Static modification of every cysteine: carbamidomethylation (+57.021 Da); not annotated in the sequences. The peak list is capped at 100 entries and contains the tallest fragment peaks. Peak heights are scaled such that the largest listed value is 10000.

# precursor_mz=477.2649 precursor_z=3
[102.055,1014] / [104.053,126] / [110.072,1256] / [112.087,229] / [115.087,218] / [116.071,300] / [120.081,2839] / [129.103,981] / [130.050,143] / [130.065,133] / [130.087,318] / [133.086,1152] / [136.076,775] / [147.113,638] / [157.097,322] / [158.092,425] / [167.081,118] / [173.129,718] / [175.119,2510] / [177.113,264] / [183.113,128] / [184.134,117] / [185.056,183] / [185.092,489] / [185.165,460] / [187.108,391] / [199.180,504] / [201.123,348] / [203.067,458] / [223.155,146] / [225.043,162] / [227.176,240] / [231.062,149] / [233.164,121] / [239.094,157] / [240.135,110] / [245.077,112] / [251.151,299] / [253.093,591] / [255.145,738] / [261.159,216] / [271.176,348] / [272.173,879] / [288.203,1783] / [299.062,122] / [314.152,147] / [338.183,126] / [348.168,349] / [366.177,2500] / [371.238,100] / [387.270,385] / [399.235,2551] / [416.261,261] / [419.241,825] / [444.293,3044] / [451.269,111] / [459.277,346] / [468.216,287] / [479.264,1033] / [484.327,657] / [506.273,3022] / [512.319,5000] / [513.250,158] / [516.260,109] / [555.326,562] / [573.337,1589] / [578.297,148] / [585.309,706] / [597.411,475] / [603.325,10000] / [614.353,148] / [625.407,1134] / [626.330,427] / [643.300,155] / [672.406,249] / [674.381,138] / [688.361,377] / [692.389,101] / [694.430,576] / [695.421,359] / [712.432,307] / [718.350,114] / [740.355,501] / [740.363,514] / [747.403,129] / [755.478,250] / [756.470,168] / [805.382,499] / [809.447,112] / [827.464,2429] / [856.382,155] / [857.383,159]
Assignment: RLEILSDPSFPR (prob. 0.99)
Mods: none | Formula: C64H104N18O19 | Precursor mass error: +0.2 ppm | Intensity explained: 59% | Bond coverage: 9 of 11 | From protein: Serine/threonine-protein phosphatase (Tb05.45E22.710, Q57Z11) | Residues: 475-486 | Organism: Trypanosoma brucei | Order not fixed by the main ion series: R1-E3
Peak assignments:
E immonium 102.06
R-17 immonium 112.09
F immonium 120.08
int(PS-28) 157.10
y(1)-17 158.09
int(PS-18) 167.08
int(LS-28) 173.13
y(1) 175.12
int(LS-18) 183.11
int(SD-18) 185.06
int(PS) 185.09
int(IL-28) 199.18
int(LS) 201.12
int(SD) 203.07
int(IL) 227.18
y(2)-17 255.15
y(2) 272.17
a(3) 371.24
b(3) 399.24
y(3) 419.24
a(4) 484.33
y(4) 506.27
b(4) 512.32
a(5) 597.41
y(5) 603.33
b(5) 625.41
b(6)-18 694.43
b(6) 712.43
y(6) 718.35
y(7) 805.38
b(7)-18 809.45
b(7) 827.46

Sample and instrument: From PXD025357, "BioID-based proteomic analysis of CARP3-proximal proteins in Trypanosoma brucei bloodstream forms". The sample derives from Trypanosoma brucei. Conditions of this sample: material: cells; time: bloodstream form. Proteins were cut into peptides with trypsin. MS/MS acquired on Q Exactive. Fragment m/z values are singly charged equivalents where a charge could be assigned, and as recorded otherwise.